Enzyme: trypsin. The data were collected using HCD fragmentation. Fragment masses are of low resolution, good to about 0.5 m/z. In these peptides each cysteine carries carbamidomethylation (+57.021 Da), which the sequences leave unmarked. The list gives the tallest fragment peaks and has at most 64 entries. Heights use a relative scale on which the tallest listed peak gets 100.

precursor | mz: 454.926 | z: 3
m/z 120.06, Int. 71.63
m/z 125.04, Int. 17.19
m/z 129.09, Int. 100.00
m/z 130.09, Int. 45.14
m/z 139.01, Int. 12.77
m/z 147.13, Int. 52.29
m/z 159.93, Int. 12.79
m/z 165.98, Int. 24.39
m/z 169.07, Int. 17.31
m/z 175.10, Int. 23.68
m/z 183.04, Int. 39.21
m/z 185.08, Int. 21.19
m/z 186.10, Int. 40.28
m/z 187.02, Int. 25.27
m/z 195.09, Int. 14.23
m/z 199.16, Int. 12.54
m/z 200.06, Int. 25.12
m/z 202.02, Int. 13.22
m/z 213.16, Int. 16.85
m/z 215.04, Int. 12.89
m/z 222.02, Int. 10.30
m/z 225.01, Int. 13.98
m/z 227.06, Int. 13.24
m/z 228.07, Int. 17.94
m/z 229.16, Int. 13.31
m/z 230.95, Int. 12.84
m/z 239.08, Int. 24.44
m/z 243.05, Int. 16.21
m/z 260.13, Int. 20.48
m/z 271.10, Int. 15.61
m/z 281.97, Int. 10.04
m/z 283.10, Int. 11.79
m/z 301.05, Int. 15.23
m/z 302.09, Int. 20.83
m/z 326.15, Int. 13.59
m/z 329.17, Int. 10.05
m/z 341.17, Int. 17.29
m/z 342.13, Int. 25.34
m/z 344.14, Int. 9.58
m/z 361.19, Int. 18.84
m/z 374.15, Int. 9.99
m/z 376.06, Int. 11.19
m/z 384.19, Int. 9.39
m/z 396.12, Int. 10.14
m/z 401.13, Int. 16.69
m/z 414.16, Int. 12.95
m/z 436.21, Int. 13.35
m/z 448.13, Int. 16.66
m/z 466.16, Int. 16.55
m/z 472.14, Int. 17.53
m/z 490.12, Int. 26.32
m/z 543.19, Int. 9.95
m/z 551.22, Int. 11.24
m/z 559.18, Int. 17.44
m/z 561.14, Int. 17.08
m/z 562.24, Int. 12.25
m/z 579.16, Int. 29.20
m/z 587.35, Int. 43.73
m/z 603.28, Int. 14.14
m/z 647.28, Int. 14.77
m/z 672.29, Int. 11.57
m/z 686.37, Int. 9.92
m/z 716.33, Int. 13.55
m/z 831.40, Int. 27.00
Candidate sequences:
1) AQFGKDLIETLK 0.99
Modifications: none | Chemical formula: C62H103N15O19 | Theoretical neutral mass: 1361.7555 Da | Intensity explained: 31% | Residues whose order the peaks leave open: A1-Q2, F3-K5, I8-E9
Fragment annotation: {"120.06": "imm(F)", "129.09": "y1-H2O+", "147.13": "y1+", "183.04": "b2-NH3+", "200.06": "b2+", "260.13": "y2+", "344.14": "y3-NH3+", "361.19": "y3+", "603.28": "y5+", "647.28": "b6+", "716.33": "y6+", "831.40": "y7+"}